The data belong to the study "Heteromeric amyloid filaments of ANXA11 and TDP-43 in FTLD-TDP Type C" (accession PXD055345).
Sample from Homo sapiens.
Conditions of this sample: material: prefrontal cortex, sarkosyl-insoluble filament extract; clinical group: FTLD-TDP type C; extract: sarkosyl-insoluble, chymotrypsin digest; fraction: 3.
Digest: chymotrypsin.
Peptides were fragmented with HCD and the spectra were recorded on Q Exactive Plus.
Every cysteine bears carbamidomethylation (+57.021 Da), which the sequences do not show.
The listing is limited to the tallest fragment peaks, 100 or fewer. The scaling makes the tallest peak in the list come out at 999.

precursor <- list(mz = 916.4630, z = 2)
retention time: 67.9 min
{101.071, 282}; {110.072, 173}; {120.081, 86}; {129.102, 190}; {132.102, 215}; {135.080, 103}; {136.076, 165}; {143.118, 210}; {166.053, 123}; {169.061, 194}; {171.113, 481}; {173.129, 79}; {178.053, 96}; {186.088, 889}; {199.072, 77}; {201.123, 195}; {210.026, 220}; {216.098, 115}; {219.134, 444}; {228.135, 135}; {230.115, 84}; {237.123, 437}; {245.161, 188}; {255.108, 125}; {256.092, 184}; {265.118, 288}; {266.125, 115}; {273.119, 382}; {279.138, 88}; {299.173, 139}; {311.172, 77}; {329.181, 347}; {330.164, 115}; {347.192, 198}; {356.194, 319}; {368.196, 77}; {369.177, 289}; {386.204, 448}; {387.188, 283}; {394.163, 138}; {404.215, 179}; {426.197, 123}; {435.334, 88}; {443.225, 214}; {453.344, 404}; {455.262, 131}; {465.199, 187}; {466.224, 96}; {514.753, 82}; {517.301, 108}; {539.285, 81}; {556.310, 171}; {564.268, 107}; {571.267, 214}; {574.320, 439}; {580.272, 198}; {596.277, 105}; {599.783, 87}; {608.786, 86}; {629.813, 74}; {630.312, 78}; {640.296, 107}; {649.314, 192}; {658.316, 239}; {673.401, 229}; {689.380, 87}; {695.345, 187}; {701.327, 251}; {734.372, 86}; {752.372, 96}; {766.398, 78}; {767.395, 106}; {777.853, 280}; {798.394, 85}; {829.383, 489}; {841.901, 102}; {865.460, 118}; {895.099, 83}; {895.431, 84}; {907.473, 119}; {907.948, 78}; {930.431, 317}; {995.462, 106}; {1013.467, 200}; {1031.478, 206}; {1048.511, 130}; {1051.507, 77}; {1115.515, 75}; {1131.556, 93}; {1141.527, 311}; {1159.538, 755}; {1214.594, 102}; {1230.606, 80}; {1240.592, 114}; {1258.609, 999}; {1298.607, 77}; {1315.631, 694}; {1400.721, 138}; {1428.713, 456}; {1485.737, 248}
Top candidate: TYEAVHQTTQVGLGQSL
P(correct): 0.99
Mods: none
Molecular formula: C79H126N22O28
Monoisotopic mass: 1830.9112 Da
Error: +0.1 ppm
Explained intensity: 71%
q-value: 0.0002
Taxon: Homo sapiens
Order not fixed by the main ion series: T1-Y2
Peak identities:
132.102 → y1
219.134 → y2
347.192 → y3
404.215 → y4
517.301 → y5
574.320 → y6
265.118 → b2
394.163 → b3
465.199 → b4
564.268 → b5
701.327 → b6
829.383 → b7
930.431 → b8
1031.478 → b9
1159.538 → b10
580.272 → b10++
1258.609 → b11
629.813 → b11++
1315.631 → b12
658.316 → b12++
1428.713 → b13
1485.737 → b14
201.123 → y2-H2O
329.181 → y3-H2O
330.164 → y3-NH3
386.204 → y4-H2O
387.188 → y4-NH3
556.310 → y6-H2O
1013.467 → b9-H2O
1141.527 → b10-H2O
571.267 → b10-H2O++
1240.592 → b11-H2O
1298.607 → b12-NH3
649.314 → b12-H2O++
734.372 → b14-H2O++
798.394 → b15-H2O++
237.123 → a2
1230.606 → a11
1400.721 → a13
907.948 → prec-NH3++
143.118 → internal AV-CO
171.113 → internal AV
186.088 → internal GQ
216.098 → internal QS
228.135 → internal QV
230.115 → internal QT
255.108 → internal GQS-H2O
266.125 → internal HQ
273.119 → internal GQS
299.173 → internal LGQ
356.194 → internal GLGQ
101.071 → imm. Q
110.072 → imm. H
136.076 → imm. Y
630.312 → b11++ isotope